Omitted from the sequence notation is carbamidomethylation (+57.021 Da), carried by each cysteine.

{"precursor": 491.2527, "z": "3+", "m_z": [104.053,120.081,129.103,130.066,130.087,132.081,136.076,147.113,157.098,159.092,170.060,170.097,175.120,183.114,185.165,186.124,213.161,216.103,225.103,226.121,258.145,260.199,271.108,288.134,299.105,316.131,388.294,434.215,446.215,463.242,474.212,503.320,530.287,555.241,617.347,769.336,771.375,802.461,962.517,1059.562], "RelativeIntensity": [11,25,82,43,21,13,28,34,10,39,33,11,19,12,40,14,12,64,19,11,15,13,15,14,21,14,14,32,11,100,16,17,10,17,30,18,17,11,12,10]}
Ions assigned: 147.11 [y1 +K], 260.20 [y2 +L], 388.29 [y3 +K], 503.32 [y4 +D], 962.52 [y9], 1059.56 [y10 +P], 530.29 [y10(2+)], 316.13 [b2 +WE], 129.10 [y1-18], 130.09 [y1-17], 288.13 [a2], 555.24 [int(PPSGTD)], 159.09 [immonium W]
Best candidate: WEPPSGTDVDKLK (confidence 99%)
Elemental formula: C66H102N16O22; Precursor mass error: +0.6 ppm; Explained intensity: 31%; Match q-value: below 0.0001; Organism: Neurospora crassa; Observed mass: 1470.736 Da; Order not fixed by the main ion series: W1-E2, S5-V9

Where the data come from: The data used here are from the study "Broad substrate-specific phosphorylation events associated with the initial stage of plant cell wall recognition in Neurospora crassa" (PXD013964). The sample comes from Neurospora crassa. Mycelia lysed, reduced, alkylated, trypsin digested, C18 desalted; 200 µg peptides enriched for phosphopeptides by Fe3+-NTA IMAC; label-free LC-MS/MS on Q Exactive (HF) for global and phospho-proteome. Conditions of this sample: strain: FGSC 2489; genotype: wild type; medium: Vogel's salts, pre-grown on 2% sucrose; treatment: D-xylose; dose: 2 mM; time: 2 minute. Digestion of the proteins employed trypsin.